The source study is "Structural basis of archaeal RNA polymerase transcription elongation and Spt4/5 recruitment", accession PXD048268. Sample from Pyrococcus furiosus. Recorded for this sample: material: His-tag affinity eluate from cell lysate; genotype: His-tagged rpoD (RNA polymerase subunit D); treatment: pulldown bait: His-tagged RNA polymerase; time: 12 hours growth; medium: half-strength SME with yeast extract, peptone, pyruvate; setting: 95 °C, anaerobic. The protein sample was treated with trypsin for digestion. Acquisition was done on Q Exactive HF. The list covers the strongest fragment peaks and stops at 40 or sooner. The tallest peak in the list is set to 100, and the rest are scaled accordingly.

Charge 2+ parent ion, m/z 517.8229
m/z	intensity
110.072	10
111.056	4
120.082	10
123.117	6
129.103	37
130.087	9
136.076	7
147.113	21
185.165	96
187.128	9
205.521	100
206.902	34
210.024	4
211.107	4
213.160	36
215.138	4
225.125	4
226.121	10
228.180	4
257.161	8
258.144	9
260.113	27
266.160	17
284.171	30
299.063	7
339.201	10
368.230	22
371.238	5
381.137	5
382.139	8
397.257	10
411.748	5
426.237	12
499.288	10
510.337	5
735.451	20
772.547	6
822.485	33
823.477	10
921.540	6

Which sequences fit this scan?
{"IVSPQIIHK": "99%"}

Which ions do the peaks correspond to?
y1 = 147.113; y2 = 284.171; y3 = 397.257; y4 = 510.337; y6 = 735.451; y6++ = 368.230; y7 = 822.485; y7++ = 411.748; b2 = 213.160; y1-H2O = 129.103; y1-NH3 = 130.087; y2-H2O = 266.160; a2 = 185.165; int. PQ = 226.121; int. PQI = 339.201; int. SPQI = 426.237; immonium H = 110.072